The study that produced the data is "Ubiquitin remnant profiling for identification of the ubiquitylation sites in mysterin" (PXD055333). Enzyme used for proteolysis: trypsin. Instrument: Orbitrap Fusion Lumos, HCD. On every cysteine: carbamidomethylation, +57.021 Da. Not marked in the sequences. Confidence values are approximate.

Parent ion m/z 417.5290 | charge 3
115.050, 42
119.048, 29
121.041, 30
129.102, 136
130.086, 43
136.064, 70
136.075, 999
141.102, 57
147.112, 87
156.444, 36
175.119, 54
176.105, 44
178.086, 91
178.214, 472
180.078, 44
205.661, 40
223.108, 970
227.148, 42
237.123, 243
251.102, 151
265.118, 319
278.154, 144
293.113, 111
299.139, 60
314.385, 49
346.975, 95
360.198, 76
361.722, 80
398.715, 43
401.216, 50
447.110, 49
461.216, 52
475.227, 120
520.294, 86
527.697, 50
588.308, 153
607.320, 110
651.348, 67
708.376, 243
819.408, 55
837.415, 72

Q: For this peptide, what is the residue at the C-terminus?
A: Lysine [K].

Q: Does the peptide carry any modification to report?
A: Yes. To be listed: a diglycine remnant of ubiquitin on K7.

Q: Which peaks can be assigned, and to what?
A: 147.112 [y_1+ +K], 278.154 [y_2+ +M], 520.294 [y_3+ +K[GG]], 607.320 [y_4+ +S], 708.376 [y_5+ +T], 837.415 [y_6+ +E], 251.102 [b_2+ +SY], 129.102 [y_1-H2O+], 130.086 [y_1-NH3+], 819.408 [y_6-H2O+], 223.108 [a_2+], 265.118 [internal YE-CO], 293.113 [internal YE], 461.216 [internal SK[GG]M], 136.075 [immonium Y]

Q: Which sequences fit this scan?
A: SYYETSK[GG]MK (near certain)

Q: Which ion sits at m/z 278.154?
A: You are looking at y_2+ at m/z 278.154, which corresponds to the last 2 residues (MK), charge 1+.

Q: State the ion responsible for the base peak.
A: m/z 136.075 = immonium Y; the immonium ion of tyrosine.

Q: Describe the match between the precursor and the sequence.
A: The m/z calculates to 417.5289, so the error is +0.2 ppm.

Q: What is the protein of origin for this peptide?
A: Melanoma-associated antigen D2 (MAGED2, Q9UNF1), residues 447 to 455.